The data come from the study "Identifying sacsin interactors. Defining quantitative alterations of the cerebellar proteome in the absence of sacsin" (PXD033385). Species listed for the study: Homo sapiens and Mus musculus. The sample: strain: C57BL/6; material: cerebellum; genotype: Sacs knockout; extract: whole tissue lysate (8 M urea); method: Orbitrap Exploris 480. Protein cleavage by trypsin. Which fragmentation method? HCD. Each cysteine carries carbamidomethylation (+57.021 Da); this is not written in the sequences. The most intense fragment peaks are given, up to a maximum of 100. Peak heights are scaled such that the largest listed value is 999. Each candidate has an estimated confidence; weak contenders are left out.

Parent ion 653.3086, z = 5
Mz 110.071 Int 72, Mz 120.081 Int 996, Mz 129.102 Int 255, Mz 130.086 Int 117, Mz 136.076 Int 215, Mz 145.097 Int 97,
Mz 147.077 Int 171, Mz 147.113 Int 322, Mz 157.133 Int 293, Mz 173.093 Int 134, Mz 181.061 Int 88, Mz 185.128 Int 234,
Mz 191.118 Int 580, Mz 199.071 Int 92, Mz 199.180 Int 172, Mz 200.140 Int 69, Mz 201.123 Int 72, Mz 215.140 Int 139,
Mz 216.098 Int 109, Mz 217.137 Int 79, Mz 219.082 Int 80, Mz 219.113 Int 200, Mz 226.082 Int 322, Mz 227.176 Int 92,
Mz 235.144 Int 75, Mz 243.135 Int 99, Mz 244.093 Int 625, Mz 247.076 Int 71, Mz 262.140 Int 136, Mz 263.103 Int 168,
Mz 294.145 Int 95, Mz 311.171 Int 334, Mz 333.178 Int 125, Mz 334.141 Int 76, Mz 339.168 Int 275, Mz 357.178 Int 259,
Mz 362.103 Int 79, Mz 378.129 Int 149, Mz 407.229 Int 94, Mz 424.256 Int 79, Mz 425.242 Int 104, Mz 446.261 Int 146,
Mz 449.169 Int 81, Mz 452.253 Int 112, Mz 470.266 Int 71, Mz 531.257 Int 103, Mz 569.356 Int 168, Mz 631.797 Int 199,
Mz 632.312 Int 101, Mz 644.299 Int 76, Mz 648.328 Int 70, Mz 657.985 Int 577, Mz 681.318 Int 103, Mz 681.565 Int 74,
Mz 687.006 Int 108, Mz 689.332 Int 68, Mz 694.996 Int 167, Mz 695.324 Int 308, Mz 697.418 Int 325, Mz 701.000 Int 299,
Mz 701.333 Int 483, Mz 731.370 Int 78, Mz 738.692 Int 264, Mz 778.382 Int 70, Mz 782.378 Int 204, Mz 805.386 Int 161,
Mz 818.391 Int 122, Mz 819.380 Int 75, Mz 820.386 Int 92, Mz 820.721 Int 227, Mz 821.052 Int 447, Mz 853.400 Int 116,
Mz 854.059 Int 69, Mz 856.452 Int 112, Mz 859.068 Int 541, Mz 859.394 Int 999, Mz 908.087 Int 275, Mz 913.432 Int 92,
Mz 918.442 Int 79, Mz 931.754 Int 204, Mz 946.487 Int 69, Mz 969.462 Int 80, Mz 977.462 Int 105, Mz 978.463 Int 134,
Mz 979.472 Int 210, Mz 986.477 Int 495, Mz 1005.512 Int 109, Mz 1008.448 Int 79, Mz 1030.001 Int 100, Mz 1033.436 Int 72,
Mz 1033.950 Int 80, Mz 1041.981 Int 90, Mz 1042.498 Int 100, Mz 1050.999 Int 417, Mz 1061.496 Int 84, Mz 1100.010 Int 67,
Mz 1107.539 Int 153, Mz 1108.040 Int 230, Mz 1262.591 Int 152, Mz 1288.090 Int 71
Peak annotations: 147.113 [y1+ +K]; 262.140 [y2+ +D]; 333.178 [y3+ +A]; 446.261 [y4+ +I]; 818.391 [y7+ +EQD]; 946.487 [y8+ +K]; 1061.496 [y9+ +D]; 531.257 [y9++]; 986.477 [y16++]; 657.985 [y16+++]; 1050.999 [y17++ +E]; 701.000 [y17+++]; 1107.539 [y18++ +I]; 738.692 [y18+++]; 782.378 [y19+++ +M]; 820.721 [y20+++ +D]; 1288.090 [y21++ +D]; 859.068 [y21+++]; 908.087 [y22+++ +F]; 931.754 [y23+++ +A]; 969.462 [y24+++ +I]; 244.093 [b2+ +EN]; 357.178 [b3+ +I]; 470.266 [b4+ +I]; 979.472 [b16++]; 977.462 [b24+++]; 129.102 [y1-H2O+]; 130.086 [y1-NH3+]; 644.299 [y11-H2O++]; 1041.981 [y17-H2O++]; 1042.498 [y17-NH3++]; 226.082 [b2-H2O+]; 339.168 [b3-H2O+]; 452.253 [b4-H2O+]; 216.098 [a2+]; 157.133 [internal IA-CO]; 185.128 [internal IA]; 191.118 [internal AF-CO]; 199.180 [internal II-CO]; 215.140 [internal IE-CO]; 219.082 [internal DM-CO]; 219.113 [internal AF]; 227.176 [internal II]; 243.135 [internal IE]; 247.076 [internal DM]; 263.103 [internal FD]; 334.141 [internal AFD]; 362.103 [internal DDM]; 378.129 [internal FDD]; 449.169 [internal AFDD]; 110.071 [H immonium]; 120.081 [F immonium]; 136.076 [Y immonium]; 701.333 [y17+++ isotope]; 821.052 [y20+++ isotope]; 1108.040 [y18++ isotope]
First choice: ENIIAFDDMIEPYRLHEDDKEQDIADK [firm]
Mods: none
Molecular formula: C141H216N36O51S
Calculated monoisotopic mass: 3261.5136 Da
Explained intensity: 68%
Bond coverage: 18 of 26
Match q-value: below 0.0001
Protein's organism: Mus musculus